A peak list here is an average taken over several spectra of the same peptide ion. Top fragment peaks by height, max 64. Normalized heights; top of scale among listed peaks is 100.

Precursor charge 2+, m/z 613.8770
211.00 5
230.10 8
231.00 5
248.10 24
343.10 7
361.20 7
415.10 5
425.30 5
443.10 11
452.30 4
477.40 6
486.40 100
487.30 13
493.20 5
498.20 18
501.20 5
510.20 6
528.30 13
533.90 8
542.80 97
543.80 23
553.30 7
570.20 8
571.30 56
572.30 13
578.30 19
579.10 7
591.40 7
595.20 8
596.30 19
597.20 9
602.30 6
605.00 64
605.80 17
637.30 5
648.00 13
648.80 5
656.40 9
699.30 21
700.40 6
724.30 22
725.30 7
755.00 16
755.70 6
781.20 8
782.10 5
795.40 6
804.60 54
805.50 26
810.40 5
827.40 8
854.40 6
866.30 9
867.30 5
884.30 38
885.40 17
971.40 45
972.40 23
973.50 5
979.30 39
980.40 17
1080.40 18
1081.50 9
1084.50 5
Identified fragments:
| m/z | ion |
|---|---|
| 248.10 | y2 |
| 361.20 | y3 |
| 571.30 | y5 |
| 699.30 | y6 |
| 827.40 | y7 |
| 884.30 | y8 |
| 971.40 | y9 |
| 486.40 | y9^2 |
| 1084.50 | y10 |
| 542.80 | y10^2 |
| 578.30 | y11^2 |
| 528.30 | b6 |
| 656.40 | b7 |
| 866.30 | b9 |
| 979.30 | b10 |
| 1080.40 | b11 |
| 230.10 | y2-H2O |
| 553.30 | y5-H2O |
| 810.40 | y7-NH3 |
| 510.20 | b6-H2O |
| 605.00 | parent-H2O^2 |
| 572.30 | y5 iso1 |
| 700.40 | y6 iso1 |
| 885.40 | y8 iso1 |
| 972.40 | y9 iso1 |
| 980.40 | b10 iso1 |
| 1081.50 | b11 iso1 |
Likeliest peptide: AAISGQKPLITK 0.99
Chemical formula: C55H99N15O16; Calculated mass: 1225.7394 Da; Bonds covered: 10 of 11; From protein: Large ribosomal subunit protein uL5 (rplE, P62399); Position in protein: 58-69; Stretches of unproven order: P8-L9

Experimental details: The specimen is from Escherichia coli. Frag. method: CID. The fragment scans are low resolution (about ±0.5 m/z).